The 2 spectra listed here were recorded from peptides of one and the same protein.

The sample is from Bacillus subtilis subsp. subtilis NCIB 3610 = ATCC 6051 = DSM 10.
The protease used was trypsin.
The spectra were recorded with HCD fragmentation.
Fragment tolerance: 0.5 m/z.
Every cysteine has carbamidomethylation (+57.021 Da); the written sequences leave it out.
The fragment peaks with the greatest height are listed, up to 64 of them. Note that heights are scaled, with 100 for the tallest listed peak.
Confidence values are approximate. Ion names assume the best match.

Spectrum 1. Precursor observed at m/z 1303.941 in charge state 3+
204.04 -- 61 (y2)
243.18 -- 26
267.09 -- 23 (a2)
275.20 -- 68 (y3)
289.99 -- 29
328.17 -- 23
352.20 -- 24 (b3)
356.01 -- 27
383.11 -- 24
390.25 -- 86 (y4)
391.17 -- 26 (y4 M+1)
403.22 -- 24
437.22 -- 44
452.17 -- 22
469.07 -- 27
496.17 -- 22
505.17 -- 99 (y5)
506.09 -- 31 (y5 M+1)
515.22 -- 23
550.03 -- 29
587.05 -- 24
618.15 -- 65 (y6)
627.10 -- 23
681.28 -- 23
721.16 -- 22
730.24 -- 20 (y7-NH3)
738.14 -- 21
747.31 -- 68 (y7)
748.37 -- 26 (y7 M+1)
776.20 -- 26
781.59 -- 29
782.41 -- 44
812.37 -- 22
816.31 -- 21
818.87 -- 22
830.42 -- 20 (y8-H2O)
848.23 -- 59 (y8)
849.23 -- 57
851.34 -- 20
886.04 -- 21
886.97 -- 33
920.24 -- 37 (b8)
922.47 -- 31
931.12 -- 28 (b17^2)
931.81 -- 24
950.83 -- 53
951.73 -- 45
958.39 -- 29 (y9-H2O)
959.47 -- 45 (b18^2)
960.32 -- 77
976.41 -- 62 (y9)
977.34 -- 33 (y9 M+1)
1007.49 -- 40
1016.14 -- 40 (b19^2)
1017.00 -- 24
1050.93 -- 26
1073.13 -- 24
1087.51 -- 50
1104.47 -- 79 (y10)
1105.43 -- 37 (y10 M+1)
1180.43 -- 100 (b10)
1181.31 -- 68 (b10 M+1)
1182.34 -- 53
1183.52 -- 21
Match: MYGLSCHAMEPNNGINAGILLCEFLQQTELDDAGK, probability 0.99

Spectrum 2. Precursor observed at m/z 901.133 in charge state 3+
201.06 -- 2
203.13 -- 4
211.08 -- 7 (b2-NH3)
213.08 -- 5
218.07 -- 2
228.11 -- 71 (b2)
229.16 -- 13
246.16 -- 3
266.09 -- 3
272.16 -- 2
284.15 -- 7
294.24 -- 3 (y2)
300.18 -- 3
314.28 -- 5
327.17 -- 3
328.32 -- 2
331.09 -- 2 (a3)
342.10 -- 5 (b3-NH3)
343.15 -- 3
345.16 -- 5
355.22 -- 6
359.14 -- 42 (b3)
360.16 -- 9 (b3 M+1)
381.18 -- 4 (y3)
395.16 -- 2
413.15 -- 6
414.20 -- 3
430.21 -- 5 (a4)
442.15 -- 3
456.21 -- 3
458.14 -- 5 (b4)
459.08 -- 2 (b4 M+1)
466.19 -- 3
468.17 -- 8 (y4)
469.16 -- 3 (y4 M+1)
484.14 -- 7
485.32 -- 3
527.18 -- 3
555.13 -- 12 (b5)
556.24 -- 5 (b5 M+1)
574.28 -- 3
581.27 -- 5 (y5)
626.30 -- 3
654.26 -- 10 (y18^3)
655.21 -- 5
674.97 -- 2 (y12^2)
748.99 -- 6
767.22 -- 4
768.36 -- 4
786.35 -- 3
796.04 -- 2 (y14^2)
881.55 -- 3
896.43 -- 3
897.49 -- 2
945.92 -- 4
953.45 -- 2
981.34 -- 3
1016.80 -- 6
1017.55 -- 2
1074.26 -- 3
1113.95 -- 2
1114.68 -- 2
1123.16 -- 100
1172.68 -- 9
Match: LNMVPDAAEAVIEGPKNEEILSSFK, probability 0.99

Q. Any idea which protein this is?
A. Putative dipeptidase YtjP (ytjP, O34944).

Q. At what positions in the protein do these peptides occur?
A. LNMVPDAAEAVIEGPKNEEILSSFK (215-239), MYGLSCHAMEPNNGINAGILLCEFLQQTELDDAGK (262-296).

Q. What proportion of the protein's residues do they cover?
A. Of the 463 residues in the protein, the peptides cover 60, or 13%.